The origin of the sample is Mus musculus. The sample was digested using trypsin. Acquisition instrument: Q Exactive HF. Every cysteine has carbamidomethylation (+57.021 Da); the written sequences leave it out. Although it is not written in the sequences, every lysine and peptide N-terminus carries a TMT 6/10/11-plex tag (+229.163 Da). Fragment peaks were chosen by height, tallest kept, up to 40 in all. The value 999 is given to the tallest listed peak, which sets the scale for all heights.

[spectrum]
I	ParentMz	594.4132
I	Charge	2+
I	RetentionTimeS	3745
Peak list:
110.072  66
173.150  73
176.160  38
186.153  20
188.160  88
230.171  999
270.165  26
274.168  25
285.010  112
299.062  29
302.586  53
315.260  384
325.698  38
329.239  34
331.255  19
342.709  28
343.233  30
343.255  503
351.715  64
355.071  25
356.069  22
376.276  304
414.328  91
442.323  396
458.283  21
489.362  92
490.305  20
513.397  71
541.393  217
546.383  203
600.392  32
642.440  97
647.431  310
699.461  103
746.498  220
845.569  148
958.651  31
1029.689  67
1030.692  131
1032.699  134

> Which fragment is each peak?
376.28 y1, 489.36 y2, 546.38 y3, 647.43 y4, 746.50 y5, 845.57 y6, 343.26 b1, 442.32 b2, 541.39 b3, 642.44 b4, 699.46 b5, 315.26 a1, 414.33 a2, 513.40 a3, 230.17 whole tag

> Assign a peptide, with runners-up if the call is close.
LVVTGLK
Confidence: 99%

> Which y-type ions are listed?
y1, y2, y3, y4, y5 and y6.

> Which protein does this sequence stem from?
Titin (Ttn, A2ASS6), residues 18269 to 18275.